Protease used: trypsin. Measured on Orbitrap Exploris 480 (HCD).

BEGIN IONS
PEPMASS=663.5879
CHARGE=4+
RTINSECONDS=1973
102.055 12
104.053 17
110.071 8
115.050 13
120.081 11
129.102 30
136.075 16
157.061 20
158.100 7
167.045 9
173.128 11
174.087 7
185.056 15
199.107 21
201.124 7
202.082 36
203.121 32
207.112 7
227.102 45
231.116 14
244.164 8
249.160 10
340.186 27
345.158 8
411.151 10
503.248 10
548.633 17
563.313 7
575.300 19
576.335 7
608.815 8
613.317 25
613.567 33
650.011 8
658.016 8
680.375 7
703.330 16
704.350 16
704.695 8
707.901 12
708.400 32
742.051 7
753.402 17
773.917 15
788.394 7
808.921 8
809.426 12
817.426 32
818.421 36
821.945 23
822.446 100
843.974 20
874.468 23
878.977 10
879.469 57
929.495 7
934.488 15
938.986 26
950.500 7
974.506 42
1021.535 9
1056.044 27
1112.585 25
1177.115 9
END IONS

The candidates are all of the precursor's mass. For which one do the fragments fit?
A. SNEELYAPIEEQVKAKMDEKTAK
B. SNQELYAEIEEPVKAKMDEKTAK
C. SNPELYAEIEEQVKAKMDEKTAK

Choice C, SNPELYAEIEEQVKAKMDEKTAK.

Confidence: 99%
Peak identities: {"974.506": "y17++", "202.082": "b2", "613.567": "y21++++ M+1", "817.426": "y21+++", "129.102": "y1-H2O", "1056.044": "y18++", "340.186": "PEL internal", "938.986": "y16++", "613.317": "y21++++", "1112.585": "y19++", "874.468": "y15++", "753.402": "y13++", "104.053": "immonium M", "703.330": "PELYAE internal", "136.075": "immonium Y", "704.350": "y18+++", "185.056": "b2-NH3", "102.055": "immonium E", "809.426": "y14-H2O++ M+1", "411.151": "b4-NH3", "503.248": "PELY internal", "1021.535": "y9", "1177.115": "y20++", "808.921": "y14-H2O++", "650.011": "y17+++", "680.375": "y12-NH3++", "742.051": "y19+++", "174.087": "a2", "201.124": "y2-NH3", "576.335": "y5", "950.500": "y8"}